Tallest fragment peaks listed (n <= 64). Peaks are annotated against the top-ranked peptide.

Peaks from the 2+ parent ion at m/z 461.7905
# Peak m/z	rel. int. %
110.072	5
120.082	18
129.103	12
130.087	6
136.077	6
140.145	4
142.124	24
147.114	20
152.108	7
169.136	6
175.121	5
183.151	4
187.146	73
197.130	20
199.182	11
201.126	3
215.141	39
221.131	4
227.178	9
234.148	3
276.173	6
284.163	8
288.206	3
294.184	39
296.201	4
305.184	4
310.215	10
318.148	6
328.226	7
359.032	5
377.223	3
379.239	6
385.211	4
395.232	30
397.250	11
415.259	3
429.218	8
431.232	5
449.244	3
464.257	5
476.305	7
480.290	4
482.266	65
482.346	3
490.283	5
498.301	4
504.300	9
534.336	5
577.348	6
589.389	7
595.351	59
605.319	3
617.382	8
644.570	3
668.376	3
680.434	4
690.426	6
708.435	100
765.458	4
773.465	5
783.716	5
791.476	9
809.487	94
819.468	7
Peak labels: 147.114 y1+ | 294.184 y2+ | 395.232 y3+ | 482.266 y4+ | 595.351 y5+ | 708.435 y6+ | 809.487 y7+ | 215.141 b2+ | 328.226 b3+ | 129.103 y1-H2O+ | 130.087 y1-NH3+ | 276.173 y2-H2O+ | 377.223 y3-H2O+ | 464.257 y4-H2O+ | 690.426 y6-H2O+ | 791.476 y7-H2O+ | 197.130 b2-H2O+ | 310.215 b3-H2O+ | 187.146 a2+ | 199.182 int LL-CO | 201.126 int LS | 227.178 int LL | 415.259 int TLLS | 449.244 int LSTF | 120.082 imm F
Assignment: ITLLSTFK - confident, 99%
Modified residues: none
Calculated mass: 921.5535 Da
Mass error: +14.0 ppm
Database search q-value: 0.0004
Precursor neutral mass: 921.566 Da
Order taken from the database: none

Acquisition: Proteins were subjected to digestion with trypsin. Fragment spectra were generated by HCD and measured on Orbitrap Fusion Lumos.